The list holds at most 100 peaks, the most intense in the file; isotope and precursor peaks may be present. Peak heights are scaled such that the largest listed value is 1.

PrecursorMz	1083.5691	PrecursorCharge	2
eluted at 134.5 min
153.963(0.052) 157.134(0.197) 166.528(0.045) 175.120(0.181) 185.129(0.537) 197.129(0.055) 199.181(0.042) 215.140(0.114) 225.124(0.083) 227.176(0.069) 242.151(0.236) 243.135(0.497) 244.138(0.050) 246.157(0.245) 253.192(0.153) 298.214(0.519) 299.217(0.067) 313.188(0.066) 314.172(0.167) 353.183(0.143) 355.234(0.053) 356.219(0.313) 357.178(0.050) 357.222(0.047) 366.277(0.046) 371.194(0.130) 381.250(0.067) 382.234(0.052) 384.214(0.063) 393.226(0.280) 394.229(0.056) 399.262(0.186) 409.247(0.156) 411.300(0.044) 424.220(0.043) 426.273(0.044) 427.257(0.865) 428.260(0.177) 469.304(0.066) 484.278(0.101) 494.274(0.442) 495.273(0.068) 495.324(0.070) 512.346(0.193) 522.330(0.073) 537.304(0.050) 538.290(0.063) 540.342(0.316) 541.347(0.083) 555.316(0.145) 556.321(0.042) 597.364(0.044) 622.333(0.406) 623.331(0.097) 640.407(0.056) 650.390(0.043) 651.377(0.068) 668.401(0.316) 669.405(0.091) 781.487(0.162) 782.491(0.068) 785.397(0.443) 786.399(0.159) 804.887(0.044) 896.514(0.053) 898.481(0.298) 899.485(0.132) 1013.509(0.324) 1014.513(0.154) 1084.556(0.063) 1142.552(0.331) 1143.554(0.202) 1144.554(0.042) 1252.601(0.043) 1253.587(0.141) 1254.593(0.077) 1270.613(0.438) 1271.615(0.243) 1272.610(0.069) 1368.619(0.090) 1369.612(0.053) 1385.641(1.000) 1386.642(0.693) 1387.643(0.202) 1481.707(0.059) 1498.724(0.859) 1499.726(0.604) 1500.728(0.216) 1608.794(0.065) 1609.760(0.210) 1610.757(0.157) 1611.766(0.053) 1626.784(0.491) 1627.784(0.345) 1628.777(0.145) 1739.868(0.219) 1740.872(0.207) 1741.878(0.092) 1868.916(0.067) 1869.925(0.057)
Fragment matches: 175.120: y1 +R, 246.157: y2 +A, 393.226: y3 +F, 494.274: y4 +T, 622.333: y5 +Q, 785.397: y6 +Y, 898.481: y7 +L, 1013.509: y8 +D, 1142.552: y9 +E, 1270.613: y10 +Q, 1385.641: y11 +D, 1498.724: y12 +L, 1626.784: y13 +Q, 1739.868: y14 +L, 1868.916: y15 +E, 185.129: b2 +AL, 298.214: b3 +L, 427.257: b4 +E, 540.342: b5 +L, 668.401: b6 +Q, 781.487: b7 +L, 896.514: b8 +D, 1252.601: y10-H2O, 1253.587: y10-NH3, 1368.619: y11-NH3, 1481.707: y12-NH3, 1609.760: y13-NH3, 804.887: y13-H2O^2, 409.247: b4-H2O, 522.330: b5-H2O, 650.390: b6-H2O, 651.377: b6-NH3, 157.134: a2, 399.262: a4, 512.346: a5, 640.407: a6, 199.181: internal LL-CO, 215.140: internal LE-CO, 225.124: internal LE-H2O, 227.176: internal LL, 242.151: internal LQ, 243.135: internal LE, 353.183: internal ELQ-H2O, 355.234: internal LQL, 356.219: internal LLE, 357.178: internal QLD, 371.194: internal ELQ, 469.304: internal LLEL, 484.278: internal LELQ, 244.138: internal LE isotope, 299.217: b3 isotope, 357.222: internal LLE isotope, 394.229: y3 isotope, 428.260: b4 isotope, 495.273: y4 isotope, 541.347: b5 isotope, 623.331: y5 isotope, 669.405: b6 isotope, 782.491: b7 isotope, 786.399: y6 isotope, 899.485: y7 isotope, 1014.513: y8 isotope, 1143.554: y9 isotope, 1144.554: y9 2nd isotope, 1254.593: y10-NH3 isotope, 1271.615: y10 isotope, 1272.610: y10 2nd isotope, 1369.612: y11-NH3 isotope, 1386.642: y11 isotope, 1387.643: y11 2nd isotope, 1499.726: y12 isotope, 1500.728: y12 2nd isotope, 1610.757: y13-NH3 isotope, 1611.766: y13-NH3 2nd isotope, 1627.784: y13 isotope, 1628.777: y13 2nd isotope, 1740.872: y14 isotope, 1741.878: y14 2nd isotope, 1869.925: y15 isotope
Possible peptides:
#1 ALLELQLDQEDLYQTFAR, probability 99%
Mods: none | Calculated mass: 2165.1004 Da | Precursor neutral mass: 2165.124 Da | Residues whose order the peaks leave open: A1-L2

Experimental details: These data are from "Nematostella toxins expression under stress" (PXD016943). Species sampled: Nematostella vectensis. Sample details: material: whole polyps (3 females pooled); strain: North Carolina population; treatment: control (20 °C, normal conditions). Digested with trypsin. Run on Q Exactive, fragmented with HCD.